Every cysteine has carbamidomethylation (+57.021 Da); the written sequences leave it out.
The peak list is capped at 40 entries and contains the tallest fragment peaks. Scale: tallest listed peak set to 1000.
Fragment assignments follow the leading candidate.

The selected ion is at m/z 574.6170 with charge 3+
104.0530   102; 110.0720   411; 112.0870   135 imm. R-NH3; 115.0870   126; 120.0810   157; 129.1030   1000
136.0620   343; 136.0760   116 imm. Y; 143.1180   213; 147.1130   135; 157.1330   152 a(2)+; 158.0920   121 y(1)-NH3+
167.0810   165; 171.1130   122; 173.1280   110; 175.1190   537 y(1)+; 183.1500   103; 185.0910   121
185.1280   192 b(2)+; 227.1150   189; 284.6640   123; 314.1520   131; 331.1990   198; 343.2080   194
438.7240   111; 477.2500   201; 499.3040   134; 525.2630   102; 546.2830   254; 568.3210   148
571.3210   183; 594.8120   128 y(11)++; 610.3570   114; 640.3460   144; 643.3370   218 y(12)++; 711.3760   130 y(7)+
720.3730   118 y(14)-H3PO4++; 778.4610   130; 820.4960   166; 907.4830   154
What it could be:
- LAAT[Phospho]PSAYRPPAAAER (90%)
Modified residues: phosphorylation on T4; Elemental formula: C72H117N22O25P; Monoisotopic mass: 1720.8298 Da; Matched intensity: 24%; Backbone bonds with an ion: 5 of 15; Source protein: Eukaryotic translation initiation factor 3 subunit A (eif3a, Q7RWT1); Residues: 902-917; Neutral mass: 1720.829 Da

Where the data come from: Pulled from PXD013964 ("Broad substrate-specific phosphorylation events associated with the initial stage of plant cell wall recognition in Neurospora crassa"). This one is from Neurospora crassa. Sample details: strain: FGSC 2489; genotype: wild type; medium: Vogel's salts, pre-grown on 2% sucrose; treatment: glucomannodextrins; dose: 2 mM; time: 2 minute; extract: IMAC phosphopeptide enrichment. Digest: trypsin. Data were collected on Q Exactive.